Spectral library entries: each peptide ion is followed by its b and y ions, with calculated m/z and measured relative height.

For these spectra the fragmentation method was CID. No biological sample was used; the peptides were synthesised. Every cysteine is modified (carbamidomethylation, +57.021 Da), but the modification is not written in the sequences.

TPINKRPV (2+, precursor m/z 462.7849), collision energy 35
199.108 8 b2
215.139 16 y2
250.171 3 y4++
307.193 6 y5++
312.192 8 b3
355.719 8 b6++
363.735 49 y6++
371.240 21 y3
404.245 10 b7++
412.261 100 y7++
426.235 4 b4
499.335 19 y4
554.330 6 b5
613.378 56 y5
710.431 17 b6
726.462 27 y6
823.515 1 y7

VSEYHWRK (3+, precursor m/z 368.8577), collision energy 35
187.108 3 b2
395.211 4 y5++
459.733 27 y6++
479.214 1 b4
489.293 2 y3
503.249 100 y7++

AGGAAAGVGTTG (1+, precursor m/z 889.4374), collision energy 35
328.162 4 b5
399.199 6 b6
434.225 4 y5
456.220 10 b7
491.246 33 y6
555.289 77 b8
562.283 37 y7
612.310 25 b9
633.320 15 y8
704.357 2 y9
713.358 40 b10
761.379 19 y10
814.405 100 b11

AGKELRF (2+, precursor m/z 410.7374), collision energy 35
129.066 40 b2
166.086 42 y1
257.161 9 b3
282.661 1 y4++
322.187 16 y2
328.198 56 b6++
346.708 63 y5++
375.219 64 y6++
386.203 24 b4
435.271 54 y3
499.287 6 b5
564.314 100 y4
655.389 29 b6
692.409 64 y5
749.430 4 y6

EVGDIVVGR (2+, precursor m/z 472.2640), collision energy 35
175.119 3 y1
215.642 2 y4++
229.118 7 b2
232.140 61 y2
272.184 1 y5++
286.140 1 b3
331.209 85 y3
358.208 3 y7++
401.167 2 b4
430.277 100 y4
514.251 6 b5
543.361 31 y5
613.319 3 b6
658.388 2 y6
712.388 3 b7
715.410 27 y7

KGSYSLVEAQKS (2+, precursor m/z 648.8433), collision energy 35
234.145 7 y2
362.203 3 y3
431.237 2 y8++
432.727 5 b8++
433.241 20 y4
436.219 5 b4
468.245 4 b9++
512.769 7 y9++
523.251 4 b5
532.275 19 b10++
556.285 5 y10++
562.283 24 y5
584.796 27 y11++
596.322 10 b11++
636.335 11 b6
661.352 8 y6
735.404 36 b7
774.436 3 y7
861.468 6 y8
864.446 40 b8
935.483 34 b9
1024.531 2 y9
1063.542 100 b10
1111.563 4 y10
1168.584 22 y11

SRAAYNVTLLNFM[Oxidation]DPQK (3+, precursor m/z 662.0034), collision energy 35
244.140 2 b2
275.171 1 y2
315.178 2 b3
332.164 3 b6++
372.224 22 y3
381.698 5 b7++
386.215 1 b4
391.181 2 y6++
432.222 11 b8++
448.203 10 y7++
487.251 47 y4
488.764 61 b9++
504.745 16 y8++
545.306 100 b10++
549.278 6 b5
561.287 21 y9++
602.328 50 b11++
611.810 22 y10++
634.286 61 y5
675.862 14 b12++
718.366 2 y12++
749.380 44 b13++
762.389 16 b7
781.355 51 y6
799.898 5 y13++
806.893 21 b14++
835.416 3 y14++
855.419 3 b15++
863.437 18 b8
870.935 3 y15++
895.398 96 y7
919.449 35 b16++
976.521 32 b9
1008.482 35 y8
1089.605 7 b10
1121.566 3 y9
1203.648 2 b11
1222.614 2 y10